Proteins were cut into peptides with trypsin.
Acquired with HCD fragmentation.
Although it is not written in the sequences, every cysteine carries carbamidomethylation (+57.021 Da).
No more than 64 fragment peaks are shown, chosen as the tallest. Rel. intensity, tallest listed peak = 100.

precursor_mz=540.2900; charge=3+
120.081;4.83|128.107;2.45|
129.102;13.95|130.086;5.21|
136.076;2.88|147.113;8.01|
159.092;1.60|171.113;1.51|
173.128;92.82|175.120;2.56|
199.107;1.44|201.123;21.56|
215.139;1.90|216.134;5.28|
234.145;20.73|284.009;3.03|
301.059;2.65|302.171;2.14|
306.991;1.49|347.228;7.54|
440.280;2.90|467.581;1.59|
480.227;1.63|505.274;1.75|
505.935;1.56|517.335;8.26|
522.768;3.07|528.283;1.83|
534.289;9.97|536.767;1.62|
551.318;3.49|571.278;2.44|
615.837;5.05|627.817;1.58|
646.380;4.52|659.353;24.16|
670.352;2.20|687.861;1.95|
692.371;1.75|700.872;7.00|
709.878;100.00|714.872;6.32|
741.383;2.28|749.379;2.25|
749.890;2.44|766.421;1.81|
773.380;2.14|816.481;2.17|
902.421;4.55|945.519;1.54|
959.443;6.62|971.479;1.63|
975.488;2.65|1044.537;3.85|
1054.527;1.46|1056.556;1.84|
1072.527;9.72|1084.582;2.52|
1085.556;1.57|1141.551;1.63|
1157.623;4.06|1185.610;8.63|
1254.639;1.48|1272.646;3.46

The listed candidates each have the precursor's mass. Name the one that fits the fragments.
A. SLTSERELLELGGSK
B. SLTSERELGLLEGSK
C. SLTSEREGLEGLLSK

C, SLTSEREGLEGLLSK. Matches among the b and y ions: 11 for A, 12 for B and 15 for C.

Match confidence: fairly confident, 90%
Peaks accounted for: y1 at 147.113; y2 at 234.145; y3 at 347.228; y5 at 517.335; y6 at 646.380; y8 at 816.481; y9 at 945.519; y10++ at 551.318; y11++ at 615.837; y12++ at 659.353; y13++ at 709.878; y14++ at 766.421; b2 at 201.123; b3 at 302.171; b12 at 1272.646; y1-H2O at 129.102; y1-NH3 at 130.086; y2-H2O at 216.134; y13-H2O++ at 700.872; b11-H2O at 1141.551; b11-H2O++ at 571.278; b12-H2O at 1254.639; b12-H2O++ at 627.817; a2 at 173.128; p-H2O+++ at 534.289; int(GL) at 171.113; int(LT) at 215.139